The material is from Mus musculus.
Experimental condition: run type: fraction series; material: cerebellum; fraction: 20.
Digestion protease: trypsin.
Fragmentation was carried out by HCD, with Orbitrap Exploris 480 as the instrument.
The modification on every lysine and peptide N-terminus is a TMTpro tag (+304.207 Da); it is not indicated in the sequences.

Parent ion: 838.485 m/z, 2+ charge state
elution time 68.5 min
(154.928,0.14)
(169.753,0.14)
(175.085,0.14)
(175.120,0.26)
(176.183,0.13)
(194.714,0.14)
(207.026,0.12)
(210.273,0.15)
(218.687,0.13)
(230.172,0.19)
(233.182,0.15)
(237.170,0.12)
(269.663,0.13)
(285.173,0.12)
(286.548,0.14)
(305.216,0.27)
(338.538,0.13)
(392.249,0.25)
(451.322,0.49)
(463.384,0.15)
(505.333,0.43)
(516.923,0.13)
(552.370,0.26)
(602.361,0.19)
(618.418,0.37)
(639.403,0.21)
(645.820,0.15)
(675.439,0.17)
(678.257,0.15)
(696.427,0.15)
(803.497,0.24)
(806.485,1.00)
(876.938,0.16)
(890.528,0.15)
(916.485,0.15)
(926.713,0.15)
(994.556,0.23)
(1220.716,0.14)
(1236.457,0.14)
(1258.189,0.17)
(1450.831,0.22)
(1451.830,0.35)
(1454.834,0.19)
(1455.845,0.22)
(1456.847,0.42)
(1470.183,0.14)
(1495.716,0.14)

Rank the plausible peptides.
SLLGQSM(+15.99)STK
Match probability: 99%

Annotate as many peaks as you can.
305.216 (intact tag) | 392.249 (b(1)) | 451.322 (y(1)) | 505.333 (b(2)) | 552.370 (y(2)) | 618.418 (b(3)) | 639.403 (y(3)) | 675.439 (b(4)) | 803.497 (b(5)) | 806.485 (prec-CH4SO 2+) | 890.528 (b(6)) | 994.556 (y(7)-CH4SO) | 1220.716 (y(9)-CH4SO)

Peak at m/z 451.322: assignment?
The ion at m/z 451.322 is y(1), corresponding to the last residue (K), charge 1+.

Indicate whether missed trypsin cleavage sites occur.
Missed sites: 0.